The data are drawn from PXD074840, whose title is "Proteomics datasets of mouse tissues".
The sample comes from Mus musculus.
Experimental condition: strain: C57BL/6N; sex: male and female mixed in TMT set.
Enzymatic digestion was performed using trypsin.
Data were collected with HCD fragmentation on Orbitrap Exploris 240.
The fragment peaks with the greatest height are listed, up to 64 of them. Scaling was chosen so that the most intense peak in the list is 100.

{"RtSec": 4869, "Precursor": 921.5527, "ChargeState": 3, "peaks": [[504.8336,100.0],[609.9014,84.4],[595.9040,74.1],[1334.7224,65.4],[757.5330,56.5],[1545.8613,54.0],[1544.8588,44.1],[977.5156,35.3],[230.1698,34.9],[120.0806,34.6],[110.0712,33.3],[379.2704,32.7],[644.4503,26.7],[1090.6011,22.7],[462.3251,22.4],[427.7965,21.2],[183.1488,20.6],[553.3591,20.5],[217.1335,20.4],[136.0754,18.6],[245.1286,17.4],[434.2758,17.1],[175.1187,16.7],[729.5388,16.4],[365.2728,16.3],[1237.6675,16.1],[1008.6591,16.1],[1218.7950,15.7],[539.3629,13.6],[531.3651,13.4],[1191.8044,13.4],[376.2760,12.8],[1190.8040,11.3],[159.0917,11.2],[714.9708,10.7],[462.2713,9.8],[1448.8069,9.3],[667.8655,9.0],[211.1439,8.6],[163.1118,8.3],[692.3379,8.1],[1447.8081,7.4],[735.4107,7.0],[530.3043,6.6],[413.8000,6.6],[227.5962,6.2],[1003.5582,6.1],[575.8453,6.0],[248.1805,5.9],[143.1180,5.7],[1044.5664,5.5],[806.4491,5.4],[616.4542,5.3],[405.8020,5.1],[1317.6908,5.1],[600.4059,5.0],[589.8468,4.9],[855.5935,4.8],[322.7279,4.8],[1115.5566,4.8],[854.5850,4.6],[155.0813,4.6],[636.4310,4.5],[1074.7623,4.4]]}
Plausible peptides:
1) [+229.1629]-GK[+229.1629]LPPGPIPLPFIGNYLQLNR	99%
Modified residues: a TMT 6/10/11-plex tag on the N-terminus and a TMT 6/10/11-plex tag on K2; Calculated monoisotopic mass: 2761.6413 Da; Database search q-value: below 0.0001; Precursor neutral mass: 2761.636 Da; Residues the ladder does not order: G1-K2, P5-G6, G14-N15, Y16-L17, Q18-N20
Assigned peaks:
- 120.08: immonium F
- 136.08: immonium Y
- 155.08: internal-PG
- 175.12: y1
- 183.15: internal-LP-CO
- 211.14: internal-LP
- 217.13: internal-PF-CO
- 230.17: intact tag
- 245.13: internal-PF
- 322.73: b2++
- 379.27: b3++
- 427.80: b4++
- 462.27: internal-PPGPI
- 504.83: b6++
- 530.30: y4
- 553.36: b7++
- 609.90: b8++
- 616.45: a2
- 644.45: b2
- 667.87: y11++
- 692.34: internal-PFIGNY
- 714.97: b10++
- 729.54: a3
- 757.53: b3
- 806.45: y6
- 854.59: b4
- 855.59: b4 isotope
- 977.52: y8
- 1003.56: y18++
- 1008.66: b6
- 1090.60: y9
- 1190.80: a8
- 1191.80: a8 isotope
- 1218.80: b8
- 1237.67: y10
- 1317.69: y11-NH3
- 1334.72: y11
- 1447.81: y12
- 1448.81: y12 isotope
- 1544.86: y13
- 1545.86: y13 isotope